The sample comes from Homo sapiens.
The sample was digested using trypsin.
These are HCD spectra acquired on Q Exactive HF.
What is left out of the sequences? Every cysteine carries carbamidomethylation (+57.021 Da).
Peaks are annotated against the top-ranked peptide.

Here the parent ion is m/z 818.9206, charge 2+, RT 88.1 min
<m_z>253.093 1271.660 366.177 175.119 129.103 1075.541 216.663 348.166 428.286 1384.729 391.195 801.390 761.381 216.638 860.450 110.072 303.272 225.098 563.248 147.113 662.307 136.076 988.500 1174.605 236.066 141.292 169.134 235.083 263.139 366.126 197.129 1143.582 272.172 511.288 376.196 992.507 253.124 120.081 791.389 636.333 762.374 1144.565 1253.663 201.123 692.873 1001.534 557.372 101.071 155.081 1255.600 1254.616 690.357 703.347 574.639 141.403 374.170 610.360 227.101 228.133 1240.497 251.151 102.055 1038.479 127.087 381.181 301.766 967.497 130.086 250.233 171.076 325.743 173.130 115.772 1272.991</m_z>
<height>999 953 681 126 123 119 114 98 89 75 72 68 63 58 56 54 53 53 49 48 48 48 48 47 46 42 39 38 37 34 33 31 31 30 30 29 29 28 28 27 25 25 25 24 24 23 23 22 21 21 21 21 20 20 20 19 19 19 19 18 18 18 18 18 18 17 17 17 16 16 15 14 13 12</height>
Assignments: immonium Q at 101.071 | immonium H at 110.072 | internal-PV-CO at 169.134 | y1 at 175.119 | internal-PV at 197.129 | a2 at 225.098 | internal-QV at 228.133 | b2-H2O at 235.083 | internal-HL at 251.151 | b2 at 253.093 | b3-H2O at 348.166 | b3 at 366.177 | y3-NH3 at 374.170 | y3 at 391.195 | internal-PVSQV at 511.288 | y5 at 563.248 | internal-PVSQVV at 610.360 | y12^2 at 636.333 | y6 at 662.307 | y13^2 at 692.873 | y7 at 761.381 | y8 at 860.450 | y9 at 988.500 | y10 at 1075.541 | y11 at 1174.605 | y12-H2O at 1253.663 | y12-NH3 at 1254.616 | y12 at 1271.660 | y13 at 1384.729
Potential peptides:
* DHLPVSQVVVGDTDR - secure
Modifications: none
Theoretical neutral mass: 1635.8216 Da
Mass error: +3.1 ppm
Matched intensity: 73%
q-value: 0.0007
From protein: Contactin-associated protein-like 2 (CNTNAP2, Q9UHC6)
Protein positions: 763-777
Species: Homo sapiens
Neutral mass: 1635.827 Da